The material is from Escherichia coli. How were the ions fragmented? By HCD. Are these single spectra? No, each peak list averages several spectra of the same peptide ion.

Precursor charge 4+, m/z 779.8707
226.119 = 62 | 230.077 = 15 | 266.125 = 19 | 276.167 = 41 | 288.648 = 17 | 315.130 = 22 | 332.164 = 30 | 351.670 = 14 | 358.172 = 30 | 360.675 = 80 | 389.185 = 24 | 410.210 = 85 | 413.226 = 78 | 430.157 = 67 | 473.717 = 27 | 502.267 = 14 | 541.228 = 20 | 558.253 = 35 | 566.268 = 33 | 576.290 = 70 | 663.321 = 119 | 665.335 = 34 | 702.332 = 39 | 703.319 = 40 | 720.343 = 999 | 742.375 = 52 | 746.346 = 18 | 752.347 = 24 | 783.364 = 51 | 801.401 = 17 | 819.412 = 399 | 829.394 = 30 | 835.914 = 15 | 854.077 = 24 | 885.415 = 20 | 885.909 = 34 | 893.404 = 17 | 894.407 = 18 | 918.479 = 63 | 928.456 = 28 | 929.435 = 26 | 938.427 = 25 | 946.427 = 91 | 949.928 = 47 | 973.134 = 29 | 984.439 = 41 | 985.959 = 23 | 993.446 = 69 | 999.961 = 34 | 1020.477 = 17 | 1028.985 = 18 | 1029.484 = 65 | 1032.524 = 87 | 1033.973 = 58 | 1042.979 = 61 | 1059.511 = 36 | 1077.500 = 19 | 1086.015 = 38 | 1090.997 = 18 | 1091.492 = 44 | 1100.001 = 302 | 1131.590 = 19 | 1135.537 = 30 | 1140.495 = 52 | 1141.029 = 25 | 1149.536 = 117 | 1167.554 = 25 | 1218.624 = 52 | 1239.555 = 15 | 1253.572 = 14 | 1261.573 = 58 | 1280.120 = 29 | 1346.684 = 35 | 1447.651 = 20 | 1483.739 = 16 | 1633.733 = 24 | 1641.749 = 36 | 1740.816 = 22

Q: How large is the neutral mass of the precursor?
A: 3115.454 Da = 4 × (m/z − 1.00728).

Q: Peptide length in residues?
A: 26 residues in total.

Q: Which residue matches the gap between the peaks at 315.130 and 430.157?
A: The difference is 115.027, which corresponds to aspartate (D), residue mass 115.027.

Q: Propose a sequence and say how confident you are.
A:
  AENDKPQYLSDWWHQSVNVVGSYHTR | almost certain

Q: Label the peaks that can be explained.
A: y(6) at 720.343 | y(7) at 819.412 | b(18)²⁺ at 1100.001 | y(5) at 663.321 | b(19)²⁺ at 1149.536 | b(8) at 946.427 | y(9) at 1032.524 | y(7)²⁺ at 410.210 | y(6)²⁺ at 360.675 | y(3) at 413.226 | y(4) at 576.290 | b(16)²⁺ at 993.446 | b(4) at 430.157 | y(17)²⁺ at 1029.484 | y(8) at 918.479 | int. PQ at 226.119 | b(17)²⁺ at 1042.979 | b(17)-H2O²⁺ at 1033.973 | b(11) at 1261.573 | y(13)²⁺ at 742.375 | y(11) at 1218.624 | b(7) at 783.364 | b(15)²⁺ at 949.928 | b(18)-NH3²⁺ at 1091.492 | b(16)-H2O²⁺ at 984.439 | y(2) at 276.167 | y(6)-NH3 at 703.319 | y(6)-H2O at 702.332 | b(9) at 1059.511 | b(5) at 558.253 | y(12) at 1346.684 | y(12)-NH3²⁺ at 665.335 | int. NDK at 358.172 | y(5)²⁺ at 332.164 | y(21)²⁺ at 1280.120 | y(15)²⁺ at 928.456 | b(8)²⁺ at 473.717 | y(19)²⁺ at 1167.554 | b(19)-NH3²⁺ at 1141.029 | b(13) at 1633.733 | int. PQY at 389.185 | y(16)²⁺ at 985.959 | b(3) at 315.130 | b(12) at 1447.651 | b(5)-NH3 at 541.228 | int. HQ at 266.125 | y(10) at 1131.590 | b(18)-H2O²⁺ at 1090.997 | y(4)²⁺ at 288.648 | y(7)-H2O at 801.401 | y(17)-H2O²⁺ at 1020.477 | y(13) at 1483.739 | int. ND at 230.077 | y(6)-H2O²⁺ at 351.670 | int. PQYL at 502.267

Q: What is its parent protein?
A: Nucleoside-specific channel-forming protein Tsx (tsx, P0A927), residues 23 to 48.

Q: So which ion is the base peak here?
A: Ion: y(6). m/z: 720.343. Corresponds to the last 6 residues (GSYHTR), charge 1+.

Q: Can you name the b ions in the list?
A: b3, b4, b5, b7, b8, b9, b11, b12, b13, b15, b16, b17, b18 and b19.

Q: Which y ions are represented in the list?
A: y2, y3, y4, y5, y6, y7, y8, y9, y10, y11, y12, y13, y15, y16, y17, y19 and y21.